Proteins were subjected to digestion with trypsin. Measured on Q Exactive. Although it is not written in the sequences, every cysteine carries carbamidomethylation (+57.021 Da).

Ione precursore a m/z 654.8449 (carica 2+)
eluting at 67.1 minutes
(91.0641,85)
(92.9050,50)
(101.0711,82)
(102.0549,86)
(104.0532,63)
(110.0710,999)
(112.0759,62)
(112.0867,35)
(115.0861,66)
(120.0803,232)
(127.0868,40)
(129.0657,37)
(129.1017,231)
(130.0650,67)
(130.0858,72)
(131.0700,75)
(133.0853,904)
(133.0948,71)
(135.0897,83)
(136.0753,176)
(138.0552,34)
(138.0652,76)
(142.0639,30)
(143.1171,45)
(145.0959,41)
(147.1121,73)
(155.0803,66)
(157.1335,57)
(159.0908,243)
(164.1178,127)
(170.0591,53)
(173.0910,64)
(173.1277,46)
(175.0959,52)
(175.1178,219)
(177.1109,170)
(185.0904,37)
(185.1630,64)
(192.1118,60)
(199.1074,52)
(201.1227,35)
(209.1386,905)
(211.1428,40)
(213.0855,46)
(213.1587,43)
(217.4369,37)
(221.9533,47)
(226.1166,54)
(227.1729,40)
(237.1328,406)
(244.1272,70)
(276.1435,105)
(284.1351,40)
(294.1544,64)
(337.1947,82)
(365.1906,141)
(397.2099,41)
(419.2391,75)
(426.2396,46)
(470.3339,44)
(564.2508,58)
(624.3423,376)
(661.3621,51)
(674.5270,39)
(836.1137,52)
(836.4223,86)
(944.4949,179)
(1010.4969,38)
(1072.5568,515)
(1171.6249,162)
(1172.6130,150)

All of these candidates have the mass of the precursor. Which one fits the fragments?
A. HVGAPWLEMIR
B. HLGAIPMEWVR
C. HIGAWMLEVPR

A fits best.

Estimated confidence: very strong, 99%
Identified fragments: {"101.0711": "internal GA-CO", "102.0549": "imm(E)", "104.0532": "imm(M)", "110.0710": "imm(H)", "112.0867": "imm(R-NH3)", "129.0657": "internal GA", "159.0908": "imm(W)", "175.1178": "y1", "209.1386": "a2", "226.1166": "internal GAP", "237.1328": "b2", "276.1435": "b3-H2O", "284.1351": "internal PW", "294.1544": "b3", "337.1947": "a4", "365.1906": "b4", "419.2391": "y3", "661.3621": "y5", "944.4949": "y7", "1072.5568": "y9", "1171.6249": "y10"}